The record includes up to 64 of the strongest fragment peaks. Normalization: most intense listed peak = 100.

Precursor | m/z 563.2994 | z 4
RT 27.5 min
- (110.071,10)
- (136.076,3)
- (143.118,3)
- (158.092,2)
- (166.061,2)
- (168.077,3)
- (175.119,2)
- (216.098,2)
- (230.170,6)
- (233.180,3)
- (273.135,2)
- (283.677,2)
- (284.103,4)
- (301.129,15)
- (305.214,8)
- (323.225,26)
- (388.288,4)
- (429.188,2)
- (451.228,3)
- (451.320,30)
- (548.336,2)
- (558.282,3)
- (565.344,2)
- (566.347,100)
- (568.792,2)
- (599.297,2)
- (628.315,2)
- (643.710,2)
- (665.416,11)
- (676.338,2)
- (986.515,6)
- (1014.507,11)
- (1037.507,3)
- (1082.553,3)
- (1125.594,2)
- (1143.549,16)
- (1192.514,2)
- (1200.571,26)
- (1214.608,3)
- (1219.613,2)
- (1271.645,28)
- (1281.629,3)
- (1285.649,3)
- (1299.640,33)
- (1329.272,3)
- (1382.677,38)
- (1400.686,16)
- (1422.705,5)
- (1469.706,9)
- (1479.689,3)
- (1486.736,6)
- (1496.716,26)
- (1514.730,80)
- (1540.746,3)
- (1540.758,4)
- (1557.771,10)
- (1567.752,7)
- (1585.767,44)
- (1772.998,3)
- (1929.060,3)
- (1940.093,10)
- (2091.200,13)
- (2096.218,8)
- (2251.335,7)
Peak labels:
451.320: y1 +K(+304.21)
566.347: y2 +D
283.677: y2²⁺
665.416: y3 +V
1014.507: b6
1143.549: b7 +E
1200.571: b8 +G
1299.640: b9 +V
1400.686: b10 +T
1514.730: b11 +N
1585.767: b12 +A
548.336: y2-H2O
1281.629: b9-H2O
1382.677: b10-H2O
1496.716: b11-H2O
1567.752: b12-H2O
986.515: a6
1271.645: a9
1486.736: a11
1557.771: a12
1125.594: p²⁺
216.098: internal QS
110.071: immonium H
136.076: immonium Y
305.214: tag ion
Assignment: (+304.21)-YHQSGHEGVTNAVDK(+304.21)
Reliability: 99%
Competing matches: none close
Molecular formula: C85[13C]14H154N24[15N]4O31
Theoretical neutral mass: 2249.1686 Da
Protein: CD151 antigen (Cd151, Q9QZA6)
Protein positions: 134-148
Species: Rattus norvegicus
Measured neutral mass: 2249.168 Da

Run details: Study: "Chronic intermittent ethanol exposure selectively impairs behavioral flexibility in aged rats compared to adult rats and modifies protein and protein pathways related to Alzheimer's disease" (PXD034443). Sample species: Rattus norvegicus. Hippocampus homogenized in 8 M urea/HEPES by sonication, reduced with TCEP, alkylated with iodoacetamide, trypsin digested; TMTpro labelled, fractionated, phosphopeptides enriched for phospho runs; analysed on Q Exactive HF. Sample conditions: material: hippocampus; time: young adult (8 weeks old at start); tmt mix: ethanol gavage and water gavage rats; fraction: 8. The proteins had been digested by trypsin. Acquisition instrument: Q Exactive HF.